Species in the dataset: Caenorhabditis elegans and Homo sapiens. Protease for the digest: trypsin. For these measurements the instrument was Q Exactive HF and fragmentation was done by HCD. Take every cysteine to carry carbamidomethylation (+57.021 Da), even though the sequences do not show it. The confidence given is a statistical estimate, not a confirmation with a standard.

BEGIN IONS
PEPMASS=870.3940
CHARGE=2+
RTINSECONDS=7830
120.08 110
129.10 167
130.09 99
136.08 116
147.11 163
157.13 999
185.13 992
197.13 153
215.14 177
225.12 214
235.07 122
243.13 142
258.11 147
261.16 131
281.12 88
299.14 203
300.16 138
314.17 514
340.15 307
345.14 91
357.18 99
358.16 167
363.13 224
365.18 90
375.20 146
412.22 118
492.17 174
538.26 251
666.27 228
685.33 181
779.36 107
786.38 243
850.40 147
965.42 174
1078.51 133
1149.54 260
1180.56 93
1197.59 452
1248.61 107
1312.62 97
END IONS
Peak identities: 147.11 y1; 365.18 y2; 666.27 y5; 779.36 y6; 850.40 y7; 965.42 y8; 1078.51 y9; 1149.54 y10; 1248.61 y11; 235.07 b2; 363.13 b3; 492.17 b4; 129.10 y1-18; 130.09 y1-17; 299.14 b3-64; 300.16 int(EVA); 345.14 int(SQE); 357.18 int(QEV)
Best hit: M[Oxidation]SQEVAIDALGDEW[Dioxidation]K, strong, 90%
PTMs: oxidation on M1 and dioxidation on W14
Chemical formula: C73H114N18O29S
Calculated monoisotopic mass: 1738.7720 Da
Mass error: +0.8 ppm
Protein: Small ribosomal subunit protein eS6 (rps-6, Q9NEN6)
Location: 32-46
Taxon: Caenorhabditis elegans
Neutral mass: 1738.773 Da
Order taken from the database: M1-S2, G11-E13